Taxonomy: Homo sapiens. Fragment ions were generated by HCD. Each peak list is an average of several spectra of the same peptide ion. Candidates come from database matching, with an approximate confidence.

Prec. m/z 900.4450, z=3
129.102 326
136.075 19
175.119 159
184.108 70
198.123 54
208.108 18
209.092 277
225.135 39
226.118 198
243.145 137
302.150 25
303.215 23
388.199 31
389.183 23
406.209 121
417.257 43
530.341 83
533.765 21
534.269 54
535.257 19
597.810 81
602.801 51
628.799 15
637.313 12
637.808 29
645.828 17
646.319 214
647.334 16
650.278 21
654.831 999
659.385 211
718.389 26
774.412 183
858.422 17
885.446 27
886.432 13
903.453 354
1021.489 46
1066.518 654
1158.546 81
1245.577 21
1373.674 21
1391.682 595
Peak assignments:
y1 +R 175.119
y2 +K 303.215
y3 +N 417.257
y4 +I 530.341
y5 +E 659.385
y6 +D 774.412
y7 +E 903.453
y8 +Y 1066.518
y8++ 533.765
y7-H2O 885.446
y7-NH3 886.432
Putative peptide: RNM[Oxidation]QDVVEDFKVRYEDEINKR
How sure: good
Lower-ranked matches: none close
Modified residues: oxidation on M3 | Molecular formula: C114H183N35O39S | Theoretical neutral mass: 2698.3133 Da | Bond coverage: 8 of 20 | Protein's organism: Homo sapiens